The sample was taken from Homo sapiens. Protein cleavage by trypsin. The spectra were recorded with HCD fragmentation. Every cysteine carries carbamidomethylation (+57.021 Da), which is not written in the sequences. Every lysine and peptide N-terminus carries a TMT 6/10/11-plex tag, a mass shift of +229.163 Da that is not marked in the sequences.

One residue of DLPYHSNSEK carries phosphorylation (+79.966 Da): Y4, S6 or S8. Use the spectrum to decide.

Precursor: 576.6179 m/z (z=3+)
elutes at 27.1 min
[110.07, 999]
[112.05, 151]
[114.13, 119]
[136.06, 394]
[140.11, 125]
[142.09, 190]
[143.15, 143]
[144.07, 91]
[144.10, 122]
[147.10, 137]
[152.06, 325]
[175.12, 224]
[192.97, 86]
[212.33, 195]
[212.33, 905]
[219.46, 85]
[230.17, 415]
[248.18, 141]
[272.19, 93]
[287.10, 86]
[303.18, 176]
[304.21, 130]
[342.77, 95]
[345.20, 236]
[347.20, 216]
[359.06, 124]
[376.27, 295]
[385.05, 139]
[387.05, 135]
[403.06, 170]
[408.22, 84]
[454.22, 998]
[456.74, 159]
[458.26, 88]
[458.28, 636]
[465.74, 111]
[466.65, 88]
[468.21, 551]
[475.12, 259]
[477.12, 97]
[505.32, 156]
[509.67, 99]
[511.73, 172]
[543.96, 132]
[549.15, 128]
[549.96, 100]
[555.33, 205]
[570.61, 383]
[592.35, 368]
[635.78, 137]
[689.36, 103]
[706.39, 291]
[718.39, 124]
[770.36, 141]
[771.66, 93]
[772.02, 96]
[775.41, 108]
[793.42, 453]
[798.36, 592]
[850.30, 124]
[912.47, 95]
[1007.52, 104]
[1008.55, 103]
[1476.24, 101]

b5²⁺ at 468.21, y5 at 793.42 and b4 at 798.36 will fit Y4 but will not fit S6. Y4 fits b5²⁺ at 468.21, y5 at 793.42 and b4 at 798.36; the alternative, S8, fails to. Modified at Y4: DLPY(+79.97)HSNSEK.

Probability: 99%
Marked peaks:
m/z 110.07: imm. H
m/z 230.17: tag ion
m/z 345.20: b1
m/z 376.27: y1
m/z 456.74: y6-H2O²⁺
m/z 458.28: b2
m/z 465.74: y6²⁺
m/z 468.21: b5²⁺
m/z 505.32: y2
m/z 511.73: b6²⁺
m/z 543.96: prec-H3PO4³⁺
m/z 555.33: b3
m/z 570.61: prec-H2O³⁺
m/z 592.35: y3
m/z 635.78: y8²⁺
m/z 689.36: y4-NH3
m/z 706.39: y4
m/z 770.36: a4
m/z 775.41: y5-H2O
m/z 793.42: y5
m/z 798.36: b4
m/z 912.47: y6-H2O